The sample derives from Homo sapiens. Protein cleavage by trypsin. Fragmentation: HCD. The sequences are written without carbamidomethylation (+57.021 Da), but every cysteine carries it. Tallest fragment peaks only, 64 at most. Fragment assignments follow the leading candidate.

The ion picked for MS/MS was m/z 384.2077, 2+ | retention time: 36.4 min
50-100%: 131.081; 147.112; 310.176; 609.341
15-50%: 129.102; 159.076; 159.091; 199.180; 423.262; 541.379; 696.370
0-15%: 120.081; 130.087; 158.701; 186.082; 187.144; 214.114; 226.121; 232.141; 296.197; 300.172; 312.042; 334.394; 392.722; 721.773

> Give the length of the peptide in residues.
Residues: 6.

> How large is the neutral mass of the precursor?
766.401 Da, obtained as 2 × (m/z − 1.00728).

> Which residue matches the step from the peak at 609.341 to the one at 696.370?
It works out to 87.029, which fits serine (S) (residue mass 87.032).

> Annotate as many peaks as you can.
147.112 = y1 +K | 310.176 = y2 +Y | 423.262 = y3 +L | 609.341 = y4 +W | 696.370 = y5 +S | 159.076 = b2 +AS | 129.102 = y1-H2O | 130.087 = y1-NH3 | 131.081 = a2 | 300.172 = int. WL | 159.091 = imm(W)

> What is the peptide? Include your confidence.
* ASWLYK, probability 99%